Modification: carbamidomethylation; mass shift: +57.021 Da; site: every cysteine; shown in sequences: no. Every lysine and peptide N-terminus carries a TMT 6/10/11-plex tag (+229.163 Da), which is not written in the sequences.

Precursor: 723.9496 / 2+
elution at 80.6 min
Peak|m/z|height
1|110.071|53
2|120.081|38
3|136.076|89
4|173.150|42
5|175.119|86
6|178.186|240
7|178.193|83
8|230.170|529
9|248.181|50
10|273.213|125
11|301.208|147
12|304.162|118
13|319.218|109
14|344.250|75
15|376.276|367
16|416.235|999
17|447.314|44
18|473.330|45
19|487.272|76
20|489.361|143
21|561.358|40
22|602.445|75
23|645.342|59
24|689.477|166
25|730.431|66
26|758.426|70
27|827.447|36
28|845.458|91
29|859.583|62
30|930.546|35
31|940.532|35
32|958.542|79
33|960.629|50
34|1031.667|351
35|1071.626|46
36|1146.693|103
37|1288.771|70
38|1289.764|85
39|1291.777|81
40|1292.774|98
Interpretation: AN[Deamidated]ATGISLIK 0.99
Modifications: deamidation on N2 | Chemical formula: C59[13C]8H117N13[15N]2O19 | Protein's organism: Homo sapiens
Fragment matches: 230.170: whole tag, 273.213: a1, 301.208: b1, 376.276: y1, 416.235: b2, 487.272: b3, 489.361: y2, 602.445: y3, 645.342: b5, 689.477: y4, 730.431: a6, 758.426: b6, 827.447: b7-H2O, 845.458: b7, 859.583: y6, 930.546: a8, 940.532: b8-H2O, 958.542: b8, 960.629: y7, 1031.667: y8, 1071.626: b9, 1146.693: y9

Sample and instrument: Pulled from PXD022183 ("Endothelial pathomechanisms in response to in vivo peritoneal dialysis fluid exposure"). The sample material stems from Homo sapiens. Protease used: trypsin. The peptide ions were fragmented by HCD; the mass spectrometer was Q Exactive.